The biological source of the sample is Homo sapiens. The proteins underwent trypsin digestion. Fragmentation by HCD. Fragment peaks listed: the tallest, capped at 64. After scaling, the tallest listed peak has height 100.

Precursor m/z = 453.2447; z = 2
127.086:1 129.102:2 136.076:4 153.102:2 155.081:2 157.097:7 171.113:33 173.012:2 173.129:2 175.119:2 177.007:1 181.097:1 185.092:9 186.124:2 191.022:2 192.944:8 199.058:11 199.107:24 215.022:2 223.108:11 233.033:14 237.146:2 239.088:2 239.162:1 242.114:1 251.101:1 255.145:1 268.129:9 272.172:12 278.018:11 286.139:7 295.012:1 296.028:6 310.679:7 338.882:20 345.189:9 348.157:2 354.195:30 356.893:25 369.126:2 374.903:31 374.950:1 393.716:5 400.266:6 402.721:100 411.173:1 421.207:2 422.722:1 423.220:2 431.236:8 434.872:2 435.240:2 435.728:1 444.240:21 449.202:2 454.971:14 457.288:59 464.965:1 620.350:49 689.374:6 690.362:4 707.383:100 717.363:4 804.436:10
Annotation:
* 175.12 = y1
* 272.17 = y2
* 400.27 = y3
* 457.29 = y4
* 620.35 = y5
* 310.68 = y5 2+
* 707.38 = y6
* 354.20 = y6 2+
* 804.44 = y7
* 402.72 = y7 2+
* 199.11 = b2
* 286.14 = b3
* 449.20 = b4
* 255.15 = y2-NH3
* 689.37 = y6-H2O
* 690.36 = y6-NH3
* 345.19 = y6-H2O 2+
* 393.72 = y7-H2O 2+
* 181.10 = b2-H2O
* 268.13 = b3-H2O
* 171.11 = a2
* 421.21 = a4
* 444.24 = p-H2O 2+
* 157.10 = PS-CO internal
* 185.09 = PS internal
* 186.12 = GK internal
* 223.11 = SY-CO internal
* 251.10 = SY internal
* 348.16 = PSY internal
* 136.08 = imm Y
Proposed peptide: TPSYGKPR (near certain)
Theoretical neutral mass: 904.4767 Da; Mass error: -2.0 ppm; Bond coverage: 7 of 7; Neutral mass: 904.475 Da